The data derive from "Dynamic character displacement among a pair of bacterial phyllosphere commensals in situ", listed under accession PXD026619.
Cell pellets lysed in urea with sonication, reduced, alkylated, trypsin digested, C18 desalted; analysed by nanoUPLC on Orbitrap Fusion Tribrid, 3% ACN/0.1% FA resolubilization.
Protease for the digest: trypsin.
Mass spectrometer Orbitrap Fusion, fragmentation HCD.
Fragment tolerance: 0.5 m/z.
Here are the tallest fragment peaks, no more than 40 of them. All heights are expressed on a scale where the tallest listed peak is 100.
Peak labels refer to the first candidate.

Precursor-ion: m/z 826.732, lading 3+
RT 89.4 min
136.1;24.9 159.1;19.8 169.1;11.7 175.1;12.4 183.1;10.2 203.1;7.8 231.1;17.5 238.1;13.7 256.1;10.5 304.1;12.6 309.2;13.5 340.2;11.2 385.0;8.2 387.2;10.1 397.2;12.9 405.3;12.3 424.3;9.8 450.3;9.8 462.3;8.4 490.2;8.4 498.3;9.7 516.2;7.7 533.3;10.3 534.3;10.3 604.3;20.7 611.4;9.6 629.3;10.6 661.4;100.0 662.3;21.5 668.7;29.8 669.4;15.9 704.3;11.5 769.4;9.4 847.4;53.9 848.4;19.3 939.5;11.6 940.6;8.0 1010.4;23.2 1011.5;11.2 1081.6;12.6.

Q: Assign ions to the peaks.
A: 175.1: y1 +R, 304.1: y2 +E, 405.3: y3 +T, 533.3: y4 +Q, 604.3: y5 +A, 661.4: y6 +G, 847.4: y7 +W, 424.3: y7++, 1010.4: y8 +Y, 1081.6: y9 +A, 668.7: y12++ +PAS, 231.1: b2 +TE, 534.3: b5 +TDS, 704.3: b7 +IG, 387.2: y3-H2O, 629.3: b6-H2O, 203.1: a2, 611.4: b12-H2O++ or y11-H2O++, 136.1: immonium Y, 159.1: immonium W, 662.3: y6 isotope, 848.4: y7 isotope, 1011.5: y8 isotope

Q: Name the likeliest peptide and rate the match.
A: {"TETDSIGPIEVPASAYWGAQTER": 0.99}

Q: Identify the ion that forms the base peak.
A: That's y6 at m/z 661.4, in other words the last 6 residues (GAQTER), charge 1+.

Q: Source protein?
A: Fumarate hydratase class II (fumC, A0ABU5LU46, Sphingomonas sanguinis), residues 9 to 31.

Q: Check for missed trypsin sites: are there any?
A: No site was missed.